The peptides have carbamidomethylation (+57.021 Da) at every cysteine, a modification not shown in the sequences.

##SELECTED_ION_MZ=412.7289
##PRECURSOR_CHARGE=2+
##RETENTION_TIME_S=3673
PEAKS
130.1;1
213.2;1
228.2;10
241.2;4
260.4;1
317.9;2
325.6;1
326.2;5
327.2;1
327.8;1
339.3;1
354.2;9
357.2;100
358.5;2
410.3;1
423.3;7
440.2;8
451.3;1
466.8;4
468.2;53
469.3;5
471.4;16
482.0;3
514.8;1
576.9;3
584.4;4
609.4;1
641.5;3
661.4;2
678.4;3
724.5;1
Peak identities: y(3) +PLK 357.2; y(4) +N 471.4; y(5) +L 584.4; b(2) +(pyro)-QE 241.2; b(3) +L 354.2; b(4) +N 468.2; b(6) +PL 678.4; a(3) 326.2; a(4) 440.2; b(4) M+1 469.3
Top candidate: (pyro)-QELNPLK
Confidence: 99%
Chemical formula: C37H61N9O12
Monoisotopic mass: 823.4440 Da
Mass error: -0.9 ppm
Backbone bonds with an ion: 4 of 6
Protein match: Extracellular glycoprotein lacritin (LACRT, Q9GZZ8)
Organism: Homo sapiens

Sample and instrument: The sample was taken from Homo sapiens. Sample details: material: blood plasma, immunodepleted of 14 abundant proteins. Cleavage enzyme: trypsin. Data were collected with CID fragmentation on LTQ Orbitrap Elite. Expect fragment mass errors of up to 0.5 m/z.